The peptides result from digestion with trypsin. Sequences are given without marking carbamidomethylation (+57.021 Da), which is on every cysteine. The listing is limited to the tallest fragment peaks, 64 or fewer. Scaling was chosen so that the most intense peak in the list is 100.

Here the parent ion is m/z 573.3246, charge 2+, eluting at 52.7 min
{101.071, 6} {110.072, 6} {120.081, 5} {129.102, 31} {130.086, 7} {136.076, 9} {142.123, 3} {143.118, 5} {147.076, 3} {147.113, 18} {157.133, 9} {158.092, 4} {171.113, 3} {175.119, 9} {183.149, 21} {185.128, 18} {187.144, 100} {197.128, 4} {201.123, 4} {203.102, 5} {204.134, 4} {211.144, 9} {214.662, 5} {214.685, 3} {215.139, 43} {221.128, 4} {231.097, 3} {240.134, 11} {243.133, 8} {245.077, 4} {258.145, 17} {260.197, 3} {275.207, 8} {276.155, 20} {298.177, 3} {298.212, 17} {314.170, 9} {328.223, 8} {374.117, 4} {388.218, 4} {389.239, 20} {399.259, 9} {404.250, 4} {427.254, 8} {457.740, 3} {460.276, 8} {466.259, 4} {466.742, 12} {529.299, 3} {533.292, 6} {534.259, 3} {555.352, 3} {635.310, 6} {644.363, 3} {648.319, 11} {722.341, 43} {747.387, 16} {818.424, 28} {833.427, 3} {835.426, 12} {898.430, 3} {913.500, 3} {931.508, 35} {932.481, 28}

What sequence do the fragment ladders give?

Given a precursor m/z of 573.3246 and a charge of 2+, the neutral mass equals 1144.635 Da.

In the y series, reading runs from the C-terminus and begins at water plus a proton (19.018):
y1 147.113: +128.095 = K
y2 276.155: +129.042 = E
y3 404.250: +128.095 = K
y4 533.292: +129.042 = E
y5 648.319: +115.027 = D
y6 747.387: +99.068 = V
y7 818.424: +71.037 = A
y8 931.508: +113.084 = L/I
Mass difference, last y ion to MH+: 214.13 = tentatively L/I + T, order unknown

b series (read from the N-terminus; start 1.007, a proton):
b2 215.139: +214.132 = tentatively L/I + T, order unknown
b3 328.223: +113.084 = L/I
b4 399.259: +71.036 = A

That gives [214.132 Da]LAVDEKEK; these steps do not settle the rest. L is written for L/I.

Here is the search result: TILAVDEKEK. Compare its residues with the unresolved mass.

214.132 = TI (calculated 214.132)
The peptide's calculated mass is 1144.634 Da.

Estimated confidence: high
Peaks accounted for:
- 129.10: y1-H2O
- 130.09: y1-NH3
- 143.12: internal AV-CO
- 147.11: y1
- 157.13: internal LA-CO
- 171.11: internal AV
- 185.13: internal LA
- 187.14: a2
- 197.13: b2-H2O
- 215.14: b2
- 245.08: internal DE
- 258.15: y2-H2O
- 276.16: y2
- 298.21: internal ILA
- 328.22: b3
- 399.26: b4
- 404.25: y3
- 457.74: y8-NH3++
- 466.26: y8++
- 533.29: y4
- 648.32: y5
- 747.39: y6
- 818.42: y7
- 913.50: y8-H2O
- 931.51: y8